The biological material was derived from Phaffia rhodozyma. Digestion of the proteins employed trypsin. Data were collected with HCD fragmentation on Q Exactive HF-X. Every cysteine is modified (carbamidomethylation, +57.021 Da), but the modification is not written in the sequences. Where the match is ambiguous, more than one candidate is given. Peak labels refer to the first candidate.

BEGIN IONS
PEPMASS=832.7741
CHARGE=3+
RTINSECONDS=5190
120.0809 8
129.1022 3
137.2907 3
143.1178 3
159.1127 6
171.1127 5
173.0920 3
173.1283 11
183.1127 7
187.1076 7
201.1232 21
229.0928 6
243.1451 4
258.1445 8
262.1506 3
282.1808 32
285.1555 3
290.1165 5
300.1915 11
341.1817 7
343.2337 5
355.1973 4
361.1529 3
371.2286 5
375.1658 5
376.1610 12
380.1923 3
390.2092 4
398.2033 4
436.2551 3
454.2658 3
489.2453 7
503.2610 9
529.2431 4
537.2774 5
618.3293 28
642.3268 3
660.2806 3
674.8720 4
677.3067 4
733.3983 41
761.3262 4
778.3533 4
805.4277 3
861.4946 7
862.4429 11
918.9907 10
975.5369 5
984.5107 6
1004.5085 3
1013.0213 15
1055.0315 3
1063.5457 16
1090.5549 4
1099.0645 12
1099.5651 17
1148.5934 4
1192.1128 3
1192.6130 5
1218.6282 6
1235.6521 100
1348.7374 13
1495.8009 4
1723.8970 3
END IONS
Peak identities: 262.1506: y2, 390.2092: y3, 537.2774: y4, 733.3983: y6, 861.4946: y7, 975.5369: y8, 1235.6521: y10, 618.3293: y10²⁺, 1348.7374: y11, 674.8720: y11²⁺, 1495.8009: y12, 805.4277: y13²⁺, 1723.8970: y14, 862.4429: y14²⁺, 918.9907: y15²⁺, 984.5107: y16²⁺, 1013.0213: y17²⁺, 1063.5457: y18²⁺, 1099.0645: y19²⁺, 1192.1128: y21²⁺, 201.1232: b2, 300.1915: b3, 371.2286: b4, 1218.6282: y10-NH3, 1004.5085: y17-NH3²⁺, 1055.0315: y18-NH3²⁺, 1090.5549: y19-NH3²⁺, 183.1127: b2-H2O, 282.1808: b3-H2O, 454.2658: b5-H2O, 642.3268: b7-H2O, 173.1283: a2, 343.2337: a4, 143.1178: int VA-CO, 159.1127: int SV-CO, 171.1127: int VA, 173.0920: int AT, 187.1076: int SV, 229.0928: int NN, 243.1451: int NK, 258.1445: int SVA, 290.1165: int TGM, 361.1529: int ATGM, 375.1658: int PYN, 376.1610: int NNF, 489.2453: int INNF, 503.2610: int PYNK, 120.0809: imm. F, 1099.5651: y19²⁺ 13C, 1192.6130: y21²⁺ 13C
Likeliest peptide: ISVATGMINNFIPYNKPVFQSR
Confidence in the match: 0.99
Mods: none
Chemical formula: C114H178N30O31S
Calculated monoisotopic mass: 2495.2995 Da
Explained intensity: 91%
Bonds covered: 18 of 21
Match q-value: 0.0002
Protein match: Translation elongation factor EF-1 gamma (A0A0F7SRQ0)
Location: 109-130